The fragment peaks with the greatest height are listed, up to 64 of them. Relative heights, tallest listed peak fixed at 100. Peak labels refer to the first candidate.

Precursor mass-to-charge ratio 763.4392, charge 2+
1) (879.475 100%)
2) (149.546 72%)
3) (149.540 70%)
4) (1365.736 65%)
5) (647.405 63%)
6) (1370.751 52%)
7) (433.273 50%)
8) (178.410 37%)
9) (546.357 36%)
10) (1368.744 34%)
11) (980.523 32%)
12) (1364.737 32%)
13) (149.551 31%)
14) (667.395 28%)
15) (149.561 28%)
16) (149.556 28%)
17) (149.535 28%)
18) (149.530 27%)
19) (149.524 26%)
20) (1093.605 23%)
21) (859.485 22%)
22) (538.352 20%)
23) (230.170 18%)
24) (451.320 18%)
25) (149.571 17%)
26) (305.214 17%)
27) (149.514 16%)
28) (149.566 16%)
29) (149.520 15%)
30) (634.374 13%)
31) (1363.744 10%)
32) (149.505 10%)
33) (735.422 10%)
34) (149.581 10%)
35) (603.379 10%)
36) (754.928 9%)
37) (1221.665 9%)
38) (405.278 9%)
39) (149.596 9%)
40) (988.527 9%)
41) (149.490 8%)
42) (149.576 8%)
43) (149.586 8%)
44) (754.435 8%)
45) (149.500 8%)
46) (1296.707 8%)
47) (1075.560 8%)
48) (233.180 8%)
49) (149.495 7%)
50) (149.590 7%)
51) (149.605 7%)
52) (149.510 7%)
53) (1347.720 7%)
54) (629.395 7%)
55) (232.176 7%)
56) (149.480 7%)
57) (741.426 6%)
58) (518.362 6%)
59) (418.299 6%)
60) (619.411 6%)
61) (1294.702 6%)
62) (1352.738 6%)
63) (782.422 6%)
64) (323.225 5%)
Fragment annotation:
mz,ion
451.320,y1 +K[TMTpro]
538.352,y2 +S
667.395,y3 +E
782.422,y4 +D
879.475,y5 +P
980.523,y6 +T
1093.605,y7 +L
433.273,b1 +[TMTpro]-Q
546.357,b2 +L
647.405,b3 +T
859.485,b5 +PD
988.527,b6 +E
1075.560,b7 +S
629.395,b3-H2O
405.278,a1
518.362,a2
619.411,a3
754.435,prec-H2O²⁺
754.928,prec-NH3²⁺
305.214,cleaved tag
Best hit: [TMTpro]-QLTPDESK[TMTpro] 99%
PTMs: a TMTpro tag on the N-terminus and a TMTpro tag on K8
Molecular formula: C54[13C]14H114N12[15N]4O22
Calculated mass: 1524.8645 Da
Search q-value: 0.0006
From protein: Reticulocalbin-1 (RCN1, Q15293)
Position in protein: 74-81
Protein's organism: Homo sapiens
Neutral mass: 1524.864 Da
Cleavage: one end was not made by the enzyme

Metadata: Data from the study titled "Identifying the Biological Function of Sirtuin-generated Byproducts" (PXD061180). In terms of species, the sample is from Homo sapiens. Conditions of this sample: strain: HCT116; material: cell lysate; extract: soluble fraction after 48-58 °C heat gradient; multiplexed treatments: water control, O-acetyl-ADP-ribose, ADP-ribose, nicotinamide, NAD, AMP (1 mM each). The sample was digested using trypsin. Run on Orbitrap Fusion Lumos, fragmented with HCD.